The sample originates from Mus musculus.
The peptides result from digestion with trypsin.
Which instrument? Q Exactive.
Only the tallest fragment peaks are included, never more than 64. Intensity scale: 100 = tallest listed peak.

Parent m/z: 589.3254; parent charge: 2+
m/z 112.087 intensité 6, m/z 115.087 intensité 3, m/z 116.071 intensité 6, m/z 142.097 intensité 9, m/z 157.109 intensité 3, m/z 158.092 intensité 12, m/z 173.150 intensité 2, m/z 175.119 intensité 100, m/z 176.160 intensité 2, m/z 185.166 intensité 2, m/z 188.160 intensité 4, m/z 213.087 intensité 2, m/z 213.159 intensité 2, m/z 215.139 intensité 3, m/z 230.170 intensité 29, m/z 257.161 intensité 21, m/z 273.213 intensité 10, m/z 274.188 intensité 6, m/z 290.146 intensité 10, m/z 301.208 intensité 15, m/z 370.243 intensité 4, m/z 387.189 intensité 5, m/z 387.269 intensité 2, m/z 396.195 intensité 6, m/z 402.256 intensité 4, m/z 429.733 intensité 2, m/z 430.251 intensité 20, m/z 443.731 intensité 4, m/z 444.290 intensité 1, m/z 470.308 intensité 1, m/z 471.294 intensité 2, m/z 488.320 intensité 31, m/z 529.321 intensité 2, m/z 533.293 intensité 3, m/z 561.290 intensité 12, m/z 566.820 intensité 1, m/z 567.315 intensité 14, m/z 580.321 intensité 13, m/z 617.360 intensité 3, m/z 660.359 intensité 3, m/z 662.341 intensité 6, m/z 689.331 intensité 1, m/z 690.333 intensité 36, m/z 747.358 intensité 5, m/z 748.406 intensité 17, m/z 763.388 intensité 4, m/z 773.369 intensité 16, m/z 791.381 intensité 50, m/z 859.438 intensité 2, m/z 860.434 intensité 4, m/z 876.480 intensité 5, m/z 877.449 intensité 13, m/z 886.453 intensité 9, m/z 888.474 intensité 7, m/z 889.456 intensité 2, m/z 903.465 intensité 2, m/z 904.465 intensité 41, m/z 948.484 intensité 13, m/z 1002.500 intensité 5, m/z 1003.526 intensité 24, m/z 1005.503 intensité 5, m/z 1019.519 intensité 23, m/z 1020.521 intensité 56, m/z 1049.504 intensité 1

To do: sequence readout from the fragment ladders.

Precursor m/z = 589.3254, charge = 2+, neutral mass = 1176.636 Da.

Series: y; read from: C-terminus; start: water plus a proton (19.018):
y1 175.119: +156.101 = R
y2 274.188: +99.069 = V
y3 387.269: +113.081 = L/I
y4 488.320: +101.051 = T
y5 617.360: +129.040 = E
y6 748.406: +131.046 = M
y7 877.449: +129.043 = E
What remains between the final y ion and the whole peptide (MH+)? 300.19 = A with the terminal +229.16

From a start of one proton (1.007), the b ions read from the N-terminal end:
b1 301.208: +300.201 = A with the terminal +229.16
b2 430.251: +129.043 = E
b3 561.290: +131.039 = M
b4 690.333: +129.043 = E
b5 791.381: +101.048 = T
b6 904.465: +113.084 = L/I
b7 1003.526: +99.061 = V
The last b ion falls 156.11 short of MH+ minus water, which corresponds to R

The matching peptide is [TMT6plex]-AEMETLVR; 1176.638 Da is its calculated mass. The ladders do not distinguish L from I.

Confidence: high
Peak assignments:
175.119 y1 +R
274.188 y2 +V
387.269 y3 +L
488.320 y4 +T
617.360 y5 +E
748.406 y6 +M
877.449 y7 +E
301.208 b1 +[TMT6plex]-A
430.251 b2 +E
561.290 b3 +M
690.333 b4 +E
791.381 b5 +T
904.465 b6 +L
1003.526 b7 +V
157.109 y1-H2O
158.092 y1-NH3
257.161 y2-NH3
370.243 y3-NH3
470.308 y4-H2O
471.294 y4-NH3
859.438 y7-H2O
773.369 b5-H2O
886.453 b6-H2O
273.213 a1
402.256 a2
533.293 a3
662.341 a4
763.388 a5
580.321 parent-H2O^2+
185.166 LV-CO internal
213.159 LV internal
215.139 TL internal
112.087 imm. R-NH3
230.170 whole tag